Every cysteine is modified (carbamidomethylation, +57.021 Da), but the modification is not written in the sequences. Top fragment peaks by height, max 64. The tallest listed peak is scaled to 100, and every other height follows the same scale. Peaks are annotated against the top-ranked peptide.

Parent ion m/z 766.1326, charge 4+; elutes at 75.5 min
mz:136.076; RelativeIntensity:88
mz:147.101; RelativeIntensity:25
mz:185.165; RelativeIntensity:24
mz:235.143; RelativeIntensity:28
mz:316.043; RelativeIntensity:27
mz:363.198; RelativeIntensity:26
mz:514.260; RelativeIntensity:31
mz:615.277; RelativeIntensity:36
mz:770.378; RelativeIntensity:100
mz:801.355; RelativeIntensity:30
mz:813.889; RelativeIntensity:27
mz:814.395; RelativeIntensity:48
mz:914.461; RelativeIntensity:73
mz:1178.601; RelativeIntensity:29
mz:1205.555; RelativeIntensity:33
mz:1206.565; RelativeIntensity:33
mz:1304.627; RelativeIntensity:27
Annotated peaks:
y3	363.198
y5	615.277
y6	801.355
y7	914.461
y8^2	514.260
y14^2	770.378
y15^2	813.889
b10-H2O	1205.555
b11-H2O	1304.627
a2	235.143
Imm-Y	136.076
y15^2+i	814.395
b10-H2O+i	1206.565
Putative peptide: VYMLEHSIYSVISPEGAASILWHDSTR - strong
Theoretical neutral mass: 3060.5015 Da | Precursor error: -0.1 ppm | Measured neutral mass: 3060.501 Da | Stretches of unproven order: V1-I12, P14-S19, H23-D24, S25-R27

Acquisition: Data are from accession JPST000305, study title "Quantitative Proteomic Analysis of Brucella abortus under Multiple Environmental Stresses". The sample was taken from Brucella abortus. Sample conditions: strain: 104-M; material: cells. Proteins were subjected to digestion with trypsin. Acquired on Q Exactive.